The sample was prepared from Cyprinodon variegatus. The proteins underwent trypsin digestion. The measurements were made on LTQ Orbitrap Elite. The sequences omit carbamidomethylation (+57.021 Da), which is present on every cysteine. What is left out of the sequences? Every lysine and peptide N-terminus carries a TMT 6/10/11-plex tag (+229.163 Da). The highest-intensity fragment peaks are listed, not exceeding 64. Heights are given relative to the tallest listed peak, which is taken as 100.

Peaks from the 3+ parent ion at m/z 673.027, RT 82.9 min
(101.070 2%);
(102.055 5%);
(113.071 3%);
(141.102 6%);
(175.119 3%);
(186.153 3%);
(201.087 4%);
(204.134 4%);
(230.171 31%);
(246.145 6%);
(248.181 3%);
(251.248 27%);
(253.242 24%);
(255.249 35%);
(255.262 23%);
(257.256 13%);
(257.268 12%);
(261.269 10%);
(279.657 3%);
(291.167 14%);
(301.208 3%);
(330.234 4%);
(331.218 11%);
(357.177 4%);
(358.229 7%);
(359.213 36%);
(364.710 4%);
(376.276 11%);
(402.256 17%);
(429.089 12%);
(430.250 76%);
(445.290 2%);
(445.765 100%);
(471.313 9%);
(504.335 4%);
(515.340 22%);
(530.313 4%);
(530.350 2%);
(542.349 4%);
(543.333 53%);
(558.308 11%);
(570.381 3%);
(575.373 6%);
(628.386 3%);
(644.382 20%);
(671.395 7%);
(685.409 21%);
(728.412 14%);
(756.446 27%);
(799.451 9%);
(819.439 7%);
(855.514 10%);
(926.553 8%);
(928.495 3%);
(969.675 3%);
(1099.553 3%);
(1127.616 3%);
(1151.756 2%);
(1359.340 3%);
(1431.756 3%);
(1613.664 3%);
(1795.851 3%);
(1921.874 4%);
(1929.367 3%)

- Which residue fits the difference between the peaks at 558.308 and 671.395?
  The gap amounts to 113.087; the matching residue is leucine or isoleucine (L/I) at residue mass 113.084.

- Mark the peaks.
  imm. Q 101.07
imm. E 102.06
cleaved tag 230.17
b1 301.21
y1 376.28
a2 402.26
b2 430.25
y2 504.34
a3 530.31
b3 558.31
y3 575.37
b4 671.40
b5 728.41
b6 799.45
y5 819.44
b7 928.50
b9 1099.55

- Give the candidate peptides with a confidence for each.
  AEQLGAEGNVDEAQK (99%)

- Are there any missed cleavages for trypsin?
  None were missed.